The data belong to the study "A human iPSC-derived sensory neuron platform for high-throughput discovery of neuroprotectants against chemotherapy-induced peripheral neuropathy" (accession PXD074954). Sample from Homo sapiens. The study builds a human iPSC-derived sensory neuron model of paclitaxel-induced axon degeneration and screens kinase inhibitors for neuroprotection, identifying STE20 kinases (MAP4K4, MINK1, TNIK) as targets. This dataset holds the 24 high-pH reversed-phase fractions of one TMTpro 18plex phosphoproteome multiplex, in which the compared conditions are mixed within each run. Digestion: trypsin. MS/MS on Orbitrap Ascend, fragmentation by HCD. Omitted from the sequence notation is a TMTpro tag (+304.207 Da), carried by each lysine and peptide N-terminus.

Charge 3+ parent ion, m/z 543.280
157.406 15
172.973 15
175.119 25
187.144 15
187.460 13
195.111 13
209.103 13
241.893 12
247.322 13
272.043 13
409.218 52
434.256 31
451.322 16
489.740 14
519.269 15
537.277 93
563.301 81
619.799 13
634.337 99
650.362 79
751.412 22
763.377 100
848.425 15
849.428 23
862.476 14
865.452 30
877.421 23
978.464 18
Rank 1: EEAENTLQSFR (99%)
Molecular formula: C63[13C]7H111N17[15N]2O25 | Theoretical neutral mass: 1626.8174 Da | Matched intensity: 80% | Cleavages seen: 9 of 10 | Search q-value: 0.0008 | Source protein: Vimentin (VIM, P08670) | Protein positions: 197-207 | Protein's organism: Homo sapiens | Neutral mass: 1626.818 Da
Peak labels:
157.406 15 n/a
172.973 15 n/a
175.119 25 y1
187.144 15 n/a
187.460 13 n/a
195.111 13 n/a
209.103 13 n/a
241.893 12 n/a
247.322 13 n/a
272.043 13 n/a
409.218 52 y3
434.256 31 b1
451.322 16 n/a
489.740 14 n/a
519.269 15 y4-H2O
537.277 93 y4
563.301 81 b2
619.799 13 n/a
634.337 99 b3
650.362 79 y5
751.412 22 y6
763.377 100 b4
848.425 15 y7-NH3
849.428 23 a5
862.476 14 n/a
865.452 30 y7
877.421 23 b5
978.464 18 b6